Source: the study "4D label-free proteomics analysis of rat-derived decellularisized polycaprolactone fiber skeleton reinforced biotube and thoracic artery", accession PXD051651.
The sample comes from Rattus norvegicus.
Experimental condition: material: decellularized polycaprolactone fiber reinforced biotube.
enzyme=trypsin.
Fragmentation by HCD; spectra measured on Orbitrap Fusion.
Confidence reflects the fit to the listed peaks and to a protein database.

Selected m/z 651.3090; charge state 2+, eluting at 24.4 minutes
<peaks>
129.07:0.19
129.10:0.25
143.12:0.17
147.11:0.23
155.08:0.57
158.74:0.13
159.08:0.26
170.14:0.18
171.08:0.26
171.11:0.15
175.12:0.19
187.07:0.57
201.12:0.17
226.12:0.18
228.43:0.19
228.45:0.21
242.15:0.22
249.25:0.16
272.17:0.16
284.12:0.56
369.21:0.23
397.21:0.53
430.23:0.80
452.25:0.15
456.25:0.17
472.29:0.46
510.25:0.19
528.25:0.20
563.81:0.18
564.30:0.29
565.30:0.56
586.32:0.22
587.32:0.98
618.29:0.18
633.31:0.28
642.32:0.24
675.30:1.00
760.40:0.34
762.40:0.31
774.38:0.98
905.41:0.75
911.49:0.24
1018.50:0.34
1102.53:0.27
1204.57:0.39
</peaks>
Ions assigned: 675.30: y6 | 774.38: y7 | 905.41: y8 | 155.08: b2 | 284.12: b3 | 397.21: b4 | 1204.57: y11 | 1018.50: y9 | 642.32: parent-H2O 2+ | 369.21: a4 | 528.25: b5 | 175.12: y1 | 618.29: y5
Rank 1: PGELMVGENEAR
P(correct): 0.99
Lower-ranked matches: none in contention
Mods: none | Formula: C53H88N16O20S | Calculated monoisotopic mass: 1300.6082 Da | Intensity explained: 40% | Backbone bonds with an ion: 8 of 11 | From protein: Stabilin 1 (Stab1, D3ZWH1) | Location: 1935-1946 | Precursor neutral mass: 1300.603 Da | Residues the ladder does not order: E8-A11